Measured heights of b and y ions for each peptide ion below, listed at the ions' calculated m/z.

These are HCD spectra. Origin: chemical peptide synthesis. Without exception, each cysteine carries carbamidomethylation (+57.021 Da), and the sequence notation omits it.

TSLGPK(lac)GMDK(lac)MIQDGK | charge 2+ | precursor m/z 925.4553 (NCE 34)
1194.549	1.000 (y10)
746.363	0.571 (y12++)
447.220	0.434 (y4)
319.161	0.395 (y3)
204.134	0.386 (y2)
560.304	0.324 (y5)
891.460	0.285 (y7)
691.344	0.275 (y6)
1006.487	0.270 (y8)
1491.718	0.245 (y12)
1548.740	0.236 (y13)
1394.665	0.199 (y11)
1137.528	0.186 (y9)
189.087	0.182 (b2)
774.873	0.162 (y13++)
147.113	0.104 (y1)
697.836	0.072 (y11++)
359.193	0.067 (b4)
831.415	0.043 (y14++)
302.171	0.040 (b3)
1531.750	0.034 (b13)
656.361	0.031 (b6)
456.245	0.026 (b5)
1661.824	0.021 (y14)
1290.607	0.018 (b11)

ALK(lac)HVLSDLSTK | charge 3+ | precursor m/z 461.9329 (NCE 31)
650.336	1.000 (y6)
600.335	0.888 (y10++)
147.113	0.785 (y1)
522.303	0.488 (b4)
448.277	0.414 (y4)
763.420	0.352 (y7)
335.193	0.335 (y3)
261.655	0.279 (b4++)
621.372	0.267 (b5)
862.488	0.243 (y8)
563.304	0.216 (y5)
500.277	0.216 (y9++)
185.128	0.197 (b2)
248.160	0.171 (y2)
656.877	0.150 (y11++)
311.190	0.099 (b5++)
385.245	0.096 (b3)
468.761	0.077 (b8++)
999.547	0.058 (y9)
367.732	0.052 (b6++)
821.488	0.043 (b7)
382.213	0.043 (y7++)
325.671	0.031 (y6++)
734.456	0.030 (b6)
568.819	0.025 (b10++)
936.515	0.015 (b8)

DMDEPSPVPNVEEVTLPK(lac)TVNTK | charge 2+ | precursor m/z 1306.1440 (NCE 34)
859.488	1.000 (y7)
362.102	0.186 (b3)
562.320	0.172 (y5)
362.203	0.159 (y3)
1073.620	0.153 (y9)
1740.938	0.132 (y15)
491.144	0.119 (b4)
461.272	0.117 (y4)
972.572	0.104 (y8)
871.350	0.094 (b8)
147.113	0.079 (y1)
248.160	0.077 (y2)
247.075	0.076 (b2)

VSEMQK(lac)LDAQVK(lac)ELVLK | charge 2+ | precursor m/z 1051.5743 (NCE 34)
1214.699	1.000 (y10)
1327.783	0.978 (y11)
147.113	0.795 (y1)
260.197	0.727 (y2)
316.150	0.698 (b3)
1099.672	0.606 (y9)
1527.899	0.489 (y12)
801.508	0.476 (y6)
472.349	0.422 (y4)
601.392	0.343 (y5)
900.576	0.325 (y7)
359.265	0.307 (y3)
775.365	0.288 (b6)
1028.635	0.212 (y8)
1655.958	0.198 (y13)
187.108	0.182 (b2)
575.249	0.133 (b5)

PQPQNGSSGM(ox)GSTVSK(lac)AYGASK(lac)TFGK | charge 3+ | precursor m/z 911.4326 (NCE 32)
867.457	1.000 (y8)
1030.520	0.735 (y9)
226.119	0.665 (b2)
1101.557	0.534 (y10)
204.134	0.445 (y2)
452.250	0.375 (y4)
739.398	0.322 (y6)
1388.706	0.296 (y12)
351.203	0.281 (y3)
451.230	0.229 (b4)
810.436	0.211 (y7)
147.113	0.152 (y1)
652.366	0.139 (y5)
1344.585	0.122 (b14)
622.294	0.116 (b6)
1057.437	0.107 (b11)
1431.617	0.079 (b15)
370.203	0.077 (y6++)
1301.674	0.073 (y11)
1000.415	0.053 (b10)
1245.516	0.051 (b13)
796.358	0.042 (b8)
565.273	0.042 (b5)
1487.774	0.037 (y13)
515.764	0.032 (y9++)
1588.822	0.031 (y14)
1144.469	0.023 (b12)
1631.733	0.020 (b16)
551.282	0.016 (y10++)
838.430	0.014 (y15++)
851.889	0.013 (b17++)
853.380	0.012 (b9)
323.171	0.008 (b3)